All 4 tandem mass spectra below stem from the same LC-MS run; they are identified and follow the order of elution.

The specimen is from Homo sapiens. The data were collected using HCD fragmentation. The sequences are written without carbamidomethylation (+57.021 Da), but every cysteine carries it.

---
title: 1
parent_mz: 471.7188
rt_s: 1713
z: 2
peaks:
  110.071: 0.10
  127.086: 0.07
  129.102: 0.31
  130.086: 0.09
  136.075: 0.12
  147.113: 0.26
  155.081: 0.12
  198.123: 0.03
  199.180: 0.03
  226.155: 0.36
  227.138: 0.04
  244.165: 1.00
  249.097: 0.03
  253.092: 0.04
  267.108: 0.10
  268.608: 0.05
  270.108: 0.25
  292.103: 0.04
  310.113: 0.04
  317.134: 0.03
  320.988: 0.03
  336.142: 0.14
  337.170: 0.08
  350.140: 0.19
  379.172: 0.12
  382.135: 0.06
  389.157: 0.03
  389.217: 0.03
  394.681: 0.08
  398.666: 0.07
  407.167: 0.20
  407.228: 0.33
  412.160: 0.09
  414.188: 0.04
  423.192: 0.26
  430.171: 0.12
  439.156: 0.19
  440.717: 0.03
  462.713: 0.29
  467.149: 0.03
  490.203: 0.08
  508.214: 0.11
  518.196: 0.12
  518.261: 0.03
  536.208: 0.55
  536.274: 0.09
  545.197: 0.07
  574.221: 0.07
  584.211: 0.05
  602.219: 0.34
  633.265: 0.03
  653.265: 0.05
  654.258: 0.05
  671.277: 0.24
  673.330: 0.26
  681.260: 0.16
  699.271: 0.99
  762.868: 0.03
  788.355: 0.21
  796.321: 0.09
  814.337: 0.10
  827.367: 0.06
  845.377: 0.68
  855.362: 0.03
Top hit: PGDHEYPK
Confidence: 99%
Other possibilities: -
Calculated mass: 941.4243 Da
Peak annotations: 147.113 = y1, 244.165 = y2, 407.228 = y3, 536.274 = y4, 673.330 = y5, 337.170 = y5++, 788.355 = y6, 394.681 = y6++, 845.377 = y7, 423.192 = y7++, 155.081 = b2, 270.108 = b3, 407.167 = b4, 536.208 = b5, 268.608 = b5++, 699.271 = b6, 350.140 = b6++, 796.321 = b7, 398.666 = b7++, 129.102 = y1-H2O, 130.086 = y1-NH3, 226.155 = y2-H2O, 227.138 = y2-NH3, 389.217 = y3-H2O, 518.261 = y4-H2O, 827.367 = y7-H2O, 414.188 = y7-H2O++, 389.157 = b4-H2O, 518.196 = b5-H2O, 681.260 = b6-H2O, 127.086 = a2, 379.172 = a4, 508.214 = a5, 671.277 = a6, 462.713 = p-H2O++, 249.097 = internal-HE-H2O, 253.092 = internal-DH, 267.108 = internal-HE, 310.113 = internal-GDH, 382.135 = internal-DHE, 412.160 = internal-HEY-H2O, 430.171 = internal-HEY, 439.156 = internal-GDHE, 545.197 = internal-DHEY, 110.071 = imm H, 136.075 = imm Y

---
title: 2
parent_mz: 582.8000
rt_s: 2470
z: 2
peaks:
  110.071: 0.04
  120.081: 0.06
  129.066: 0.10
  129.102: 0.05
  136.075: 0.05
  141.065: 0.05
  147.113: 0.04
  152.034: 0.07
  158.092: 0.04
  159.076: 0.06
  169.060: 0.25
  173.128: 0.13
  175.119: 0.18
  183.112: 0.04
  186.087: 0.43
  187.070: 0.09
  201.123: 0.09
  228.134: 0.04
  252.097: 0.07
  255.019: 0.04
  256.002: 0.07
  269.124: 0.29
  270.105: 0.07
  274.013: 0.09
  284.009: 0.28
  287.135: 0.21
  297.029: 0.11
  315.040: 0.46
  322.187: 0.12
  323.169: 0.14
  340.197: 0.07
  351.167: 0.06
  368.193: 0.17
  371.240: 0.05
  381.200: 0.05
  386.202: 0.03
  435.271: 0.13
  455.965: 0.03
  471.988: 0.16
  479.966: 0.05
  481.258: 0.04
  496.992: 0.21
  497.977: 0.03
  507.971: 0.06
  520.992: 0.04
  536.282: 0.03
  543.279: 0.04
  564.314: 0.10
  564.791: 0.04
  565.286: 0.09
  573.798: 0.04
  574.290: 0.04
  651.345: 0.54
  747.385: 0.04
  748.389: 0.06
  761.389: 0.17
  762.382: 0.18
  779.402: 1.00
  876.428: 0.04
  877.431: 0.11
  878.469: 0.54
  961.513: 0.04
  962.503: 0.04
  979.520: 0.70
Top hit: GQTVQSELFR
Confidence: 90%
Other possibilities: -
Calculated mass: 1163.5935 Da
Peak annotations: 175.119 = y1, 322.187 = y2, 435.271 = y3, 564.314 = y4, 651.345 = y5, 779.402 = y6, 878.469 = y7, 979.520 = y8, 186.087 = b2, 287.135 = b3, 386.202 = b4, 761.389 = y6-H2O, 762.382 = y6-NH3, 381.200 = y6-H2O++, 961.513 = y8-H2O, 481.258 = y8-H2O++, 169.060 = b2-NH3, 269.124 = b3-H2O, 270.105 = b3-NH3, 368.193 = b4-H2O, 158.092 = a2, 573.798 = p-H2O++, 574.290 = p-NH3++, 173.128 = internal-TV-CO, 183.112 = internal-TV-H2O, 201.123 = internal-TV, 228.134 = internal-VQ, 120.081 = imm F

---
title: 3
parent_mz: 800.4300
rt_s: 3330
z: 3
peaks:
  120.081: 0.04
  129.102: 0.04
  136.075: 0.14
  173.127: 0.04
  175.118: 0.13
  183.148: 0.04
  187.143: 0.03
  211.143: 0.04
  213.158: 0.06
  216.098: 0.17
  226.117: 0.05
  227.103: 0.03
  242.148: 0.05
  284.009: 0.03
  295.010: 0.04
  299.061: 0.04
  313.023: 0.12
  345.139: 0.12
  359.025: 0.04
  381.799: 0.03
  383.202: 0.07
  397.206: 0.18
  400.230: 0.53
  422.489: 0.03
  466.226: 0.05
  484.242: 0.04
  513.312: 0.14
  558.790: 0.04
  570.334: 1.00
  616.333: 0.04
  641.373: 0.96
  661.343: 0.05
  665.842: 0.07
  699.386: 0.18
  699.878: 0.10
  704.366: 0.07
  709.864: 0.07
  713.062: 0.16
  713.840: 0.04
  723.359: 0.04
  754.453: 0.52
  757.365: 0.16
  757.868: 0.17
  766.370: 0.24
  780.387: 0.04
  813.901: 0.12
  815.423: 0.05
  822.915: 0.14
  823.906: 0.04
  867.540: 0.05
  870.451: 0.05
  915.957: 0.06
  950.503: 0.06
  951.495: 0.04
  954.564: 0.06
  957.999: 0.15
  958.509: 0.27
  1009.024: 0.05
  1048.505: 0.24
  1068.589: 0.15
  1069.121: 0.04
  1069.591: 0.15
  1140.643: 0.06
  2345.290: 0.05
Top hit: SQEPQLHVEPLADSLLAGIPQR at M+1
Confidence: 90%
Other possibilities: -
Calculated mass: 2397.2652 Da
Peak annotations: 175.118 = y1, 400.230 = y3, 513.312 = y4, 570.334 = y5, 641.373 = y6, 754.453 = y7, 867.540 = y8, 954.564 = y9, 1069.591 = y10, 1140.643 = y11, 216.098 = b2, 345.139 = b3, 1048.505 = b9, 766.370 = b14++, 822.915 = b15++, 383.202 = y3-NH3, 713.840 = b13-H2O++, 757.365 = b14-H2O++, 757.868 = b14-NH3++, 813.901 = b15-H2O++, 870.451 = b16-H2O++, 183.148 = internal-PL-CO, 211.143 = internal-PL, 226.117 = internal-PQ, 227.103 = internal-EP, 242.148 = internal-QL, 397.206 = internal-PLAD, 484.242 = internal-PLADS, 704.366 = internal-PQLHVE

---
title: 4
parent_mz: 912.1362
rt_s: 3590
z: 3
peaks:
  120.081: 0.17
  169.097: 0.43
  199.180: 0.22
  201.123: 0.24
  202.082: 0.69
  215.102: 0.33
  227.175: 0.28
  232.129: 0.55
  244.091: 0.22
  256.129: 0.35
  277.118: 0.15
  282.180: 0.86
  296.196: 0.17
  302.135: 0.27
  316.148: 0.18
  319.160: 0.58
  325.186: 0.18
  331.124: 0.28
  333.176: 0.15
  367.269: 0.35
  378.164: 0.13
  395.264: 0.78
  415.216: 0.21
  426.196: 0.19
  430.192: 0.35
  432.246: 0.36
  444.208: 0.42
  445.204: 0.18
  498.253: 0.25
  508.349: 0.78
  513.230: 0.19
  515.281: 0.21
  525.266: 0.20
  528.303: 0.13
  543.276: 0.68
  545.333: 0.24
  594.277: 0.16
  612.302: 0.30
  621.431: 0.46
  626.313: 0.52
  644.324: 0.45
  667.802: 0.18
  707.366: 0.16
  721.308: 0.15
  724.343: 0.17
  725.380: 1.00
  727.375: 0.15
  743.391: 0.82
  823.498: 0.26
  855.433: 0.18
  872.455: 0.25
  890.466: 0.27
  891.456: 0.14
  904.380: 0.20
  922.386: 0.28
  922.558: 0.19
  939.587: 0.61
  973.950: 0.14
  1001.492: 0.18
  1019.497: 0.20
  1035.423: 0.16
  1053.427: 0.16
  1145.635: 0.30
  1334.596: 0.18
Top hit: LSDQVTVFETSQQNSMPALIIISNV
Confidence: 99%
Other possibilities: -
Calculated mass: 2733.3895 Da
Peak annotations: 232.129 = y2, 319.160 = y3, 432.246 = y4, 545.333 = y5, 939.587 = y9, 201.123 = b2, 316.148 = b3, 444.208 = b4, 543.276 = b5, 644.324 = b6, 743.391 = b7, 890.466 = b8, 1019.497 = b9, 215.102 = y2-NH3, 302.135 = y3-NH3, 415.216 = y4-NH3, 528.303 = y5-NH3, 922.558 = y9-NH3, 426.196 = b4-H2O, 525.266 = b5-H2O, 626.313 = b6-H2O, 725.380 = b7-H2O, 872.455 = b8-H2O, 1001.492 = b9-H2O, 515.281 = a5, 169.097 = internal-PA, 199.180 = internal-LI-CO, 202.082 = internal-NS, 227.175 = internal-LI, 244.091 = internal-DQ, 277.118 = internal-FE, 282.180 = internal-PAL, 331.124 = internal-SDQ, 378.164 = internal-FET, 395.264 = internal-PALI, 430.192 = internal-SDQV, 445.204 = internal-TSQQ, 508.349 = internal-PALII, 621.431 = internal-PALIII, 120.081 = imm F